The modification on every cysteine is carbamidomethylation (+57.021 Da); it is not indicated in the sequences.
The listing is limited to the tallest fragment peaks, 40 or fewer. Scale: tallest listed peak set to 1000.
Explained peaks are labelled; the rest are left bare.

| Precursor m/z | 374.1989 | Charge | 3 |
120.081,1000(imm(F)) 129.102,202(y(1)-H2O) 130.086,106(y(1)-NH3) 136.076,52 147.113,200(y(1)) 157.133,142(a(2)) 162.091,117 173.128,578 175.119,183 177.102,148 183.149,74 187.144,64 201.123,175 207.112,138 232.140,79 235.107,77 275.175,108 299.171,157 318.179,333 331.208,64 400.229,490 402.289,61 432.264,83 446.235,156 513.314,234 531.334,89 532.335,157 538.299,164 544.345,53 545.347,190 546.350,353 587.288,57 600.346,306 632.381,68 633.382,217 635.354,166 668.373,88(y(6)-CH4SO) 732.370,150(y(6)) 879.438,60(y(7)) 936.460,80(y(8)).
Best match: IAGFSTHLM[Oxidation]K (prob. 90%)
Molecular formula: C50H81N13O14S
Calculated mass: 1119.5747 Da
Precursor error: +0.2 ppm
Intensity explained: 28%
Cleavages seen: 4 of 9
Neutral mass: 1119.575 Da
Order not shown by the fragments: I1-A2, S5-M9

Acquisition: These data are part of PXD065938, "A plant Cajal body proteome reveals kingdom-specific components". The sample derives from Nicotiana benthamiana. The sample: material: leaf nuclear fractions and isolated Cajal bodies; extract: fluorescence-activated sorted nuclei and particles, crosslink reversed; method: label-free, Orbitrap Exploris 480, top20 HCD; pooled peak list. Protease: trypsin. Note that fragments of known charge are reported as if singly charged.